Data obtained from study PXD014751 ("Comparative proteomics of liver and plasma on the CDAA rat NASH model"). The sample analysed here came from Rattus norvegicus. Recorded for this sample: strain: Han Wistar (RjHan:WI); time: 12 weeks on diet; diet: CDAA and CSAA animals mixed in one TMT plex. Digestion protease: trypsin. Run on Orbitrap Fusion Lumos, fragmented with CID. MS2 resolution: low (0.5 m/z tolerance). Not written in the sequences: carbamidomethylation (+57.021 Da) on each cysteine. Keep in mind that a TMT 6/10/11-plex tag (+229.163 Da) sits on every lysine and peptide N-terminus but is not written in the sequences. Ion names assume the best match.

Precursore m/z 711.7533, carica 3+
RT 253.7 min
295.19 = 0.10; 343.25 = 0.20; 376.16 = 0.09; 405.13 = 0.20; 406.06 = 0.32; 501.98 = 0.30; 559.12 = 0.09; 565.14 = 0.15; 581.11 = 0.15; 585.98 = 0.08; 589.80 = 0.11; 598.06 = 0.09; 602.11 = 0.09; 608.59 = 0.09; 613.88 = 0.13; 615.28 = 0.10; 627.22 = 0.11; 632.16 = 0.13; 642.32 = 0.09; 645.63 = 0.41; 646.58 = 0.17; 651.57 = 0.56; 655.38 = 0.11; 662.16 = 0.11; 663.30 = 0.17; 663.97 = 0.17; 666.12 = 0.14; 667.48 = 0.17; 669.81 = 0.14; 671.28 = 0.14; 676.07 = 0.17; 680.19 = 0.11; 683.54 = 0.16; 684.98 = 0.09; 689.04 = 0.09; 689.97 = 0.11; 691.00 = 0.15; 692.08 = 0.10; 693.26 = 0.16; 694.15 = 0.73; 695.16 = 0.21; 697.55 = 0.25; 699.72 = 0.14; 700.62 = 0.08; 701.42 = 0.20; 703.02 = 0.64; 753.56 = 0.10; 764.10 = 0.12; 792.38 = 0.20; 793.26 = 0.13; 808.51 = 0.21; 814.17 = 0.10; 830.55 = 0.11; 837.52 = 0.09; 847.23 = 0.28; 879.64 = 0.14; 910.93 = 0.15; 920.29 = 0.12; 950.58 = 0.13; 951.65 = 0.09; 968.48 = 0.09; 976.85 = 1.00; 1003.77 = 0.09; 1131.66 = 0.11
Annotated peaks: 295.19 [y2]; 808.51 [y7]; 1131.66 [y10]; 343.25 [b1]; 792.38 [b6]; 920.29 [b16(2+)]; 976.85 [b17(2+)]; 405.13 [y3-H2O]; 406.06 [y3-NH3]; 663.30 [b11(2+) or a5]; 793.26 [b6 M+1]
First choice: LPPGPTPLPIIGNTLQIY (prob. 85%)
PTMs: only the fixed ones | Theoretical neutral mass: 2132.2448 Da | Explained intensity: 24% | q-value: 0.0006 | Precursor neutral mass: 2132.238 Da | Cleavage: one end was not made by the enzyme | Residues whose order the peaks leave open: P2-T6, P7-L8, P9-I11, G12-Q16